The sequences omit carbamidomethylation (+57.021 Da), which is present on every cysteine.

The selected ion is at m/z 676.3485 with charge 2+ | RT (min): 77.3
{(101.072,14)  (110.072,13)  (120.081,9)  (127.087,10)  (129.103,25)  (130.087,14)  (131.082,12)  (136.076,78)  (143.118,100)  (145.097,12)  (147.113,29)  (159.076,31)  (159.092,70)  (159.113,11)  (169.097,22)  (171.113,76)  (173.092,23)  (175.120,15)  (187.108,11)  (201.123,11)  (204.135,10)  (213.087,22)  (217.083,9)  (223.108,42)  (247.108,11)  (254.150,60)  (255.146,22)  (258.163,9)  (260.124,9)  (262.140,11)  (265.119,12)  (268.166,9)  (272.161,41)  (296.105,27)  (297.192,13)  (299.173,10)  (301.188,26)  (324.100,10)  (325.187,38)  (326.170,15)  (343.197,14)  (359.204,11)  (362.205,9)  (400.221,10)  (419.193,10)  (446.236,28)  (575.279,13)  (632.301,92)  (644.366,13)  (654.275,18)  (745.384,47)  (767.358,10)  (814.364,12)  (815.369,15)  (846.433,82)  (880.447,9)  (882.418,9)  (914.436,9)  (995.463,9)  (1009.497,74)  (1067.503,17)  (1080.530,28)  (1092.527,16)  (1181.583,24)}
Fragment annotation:
175.120 y1
359.204 y3
446.236 y4
575.279 y5
632.301 y6
745.384 y7
846.433 y8
1009.497 y9
1181.583 y11
171.113 b2
272.161 b3
343.197 b4
1080.530 b11
255.146 y2-17
254.150 b3-18
325.187 b4-18
143.118 a2
145.097 int. TA-28
173.092 int. TA
217.083 int. ES
247.108 int. YT-18
265.119 int. YT
136.076 imm(Y)
Proposed peptide: GITAYTIGESSPR (high, 99%)
Share of listed intensity explained: 58%; Cleavages seen: 11 of 12; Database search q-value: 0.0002; Protein: Low-density lipoprotein receptor-related protein (lrp-1, Q04833); Taxon: Caenorhabditis elegans; Stretches of unproven order: G1-I2

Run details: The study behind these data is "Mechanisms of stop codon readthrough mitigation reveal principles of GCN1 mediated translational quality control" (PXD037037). Species in the dataset: Caenorhabditis elegans and Homo sapiens. Digestion was done with trypsin. Fragmentation was carried out by HCD, with Q Exactive HF as the instrument.